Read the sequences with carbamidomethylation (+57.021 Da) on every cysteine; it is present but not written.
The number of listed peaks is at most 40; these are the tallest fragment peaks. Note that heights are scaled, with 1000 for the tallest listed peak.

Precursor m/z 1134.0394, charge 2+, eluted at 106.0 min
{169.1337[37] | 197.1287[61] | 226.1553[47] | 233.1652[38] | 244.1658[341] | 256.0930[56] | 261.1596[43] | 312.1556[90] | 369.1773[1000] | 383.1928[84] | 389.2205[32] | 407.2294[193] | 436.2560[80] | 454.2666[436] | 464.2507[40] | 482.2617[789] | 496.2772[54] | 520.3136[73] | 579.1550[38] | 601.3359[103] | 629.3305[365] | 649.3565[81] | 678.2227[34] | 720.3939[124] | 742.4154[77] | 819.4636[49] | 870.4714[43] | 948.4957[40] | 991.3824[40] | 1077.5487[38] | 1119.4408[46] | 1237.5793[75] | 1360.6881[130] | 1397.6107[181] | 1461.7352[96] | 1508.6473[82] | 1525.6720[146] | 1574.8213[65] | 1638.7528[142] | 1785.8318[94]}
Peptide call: (+26)-LGDGLFLQCCEEVAELYPK, 90%
PTMs: an acetaldehyde adduct on the N-terminus
Backbone bonds with an ion: 15 of 18
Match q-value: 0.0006
Protein: Isocitrate dehydrogenase [NAD] subunit, mitochondrial (Idh3b, Q91VA7)
Location: 223-241
Precursor neutral mass: 2266.064 Da
Residues the ladder does not order: L1-G2, P18-K19
Peak identities: 169.1337 is a2+; 197.1287 is b2+; 226.1553 is y2-H2O+; 233.1652 is int LF-CO; 244.1658 is y2+; 261.1596 is int LF; 312.1556 is b3+; 369.1773 is b4+; 389.2205 is y3-H2O+; 407.2294 is y3+; 454.2666 is a5+; 464.2507 is b5-H2O+; 482.2617 is b5+; 520.3136 is y4+; 579.1550 is int CCEE; 601.3359 is a6+; 629.3305 is b6+; 649.3565 is y5+; 720.3939 is y6+; 742.4154 is b7+; 819.4636 is y7+; 870.4714 is b8+; 1077.5487 is y9+; 1237.5793 is y10+; 1397.6107 is y11+; 1508.6473 is y12-NH3+; 1525.6720 is y12+; 1638.7528 is y13+; 1785.8318 is y14+

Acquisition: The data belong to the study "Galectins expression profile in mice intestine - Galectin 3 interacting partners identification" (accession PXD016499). Sample species: Mus musculus. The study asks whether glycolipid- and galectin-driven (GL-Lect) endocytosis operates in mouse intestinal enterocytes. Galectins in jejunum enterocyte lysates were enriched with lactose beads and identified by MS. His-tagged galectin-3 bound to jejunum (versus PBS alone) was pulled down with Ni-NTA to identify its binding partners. Recorded for this sample: strain: C57BL/6; material: jejunum enterocytes. The peptides come from proteins digested with trypsin. Which fragmentation method? HCD.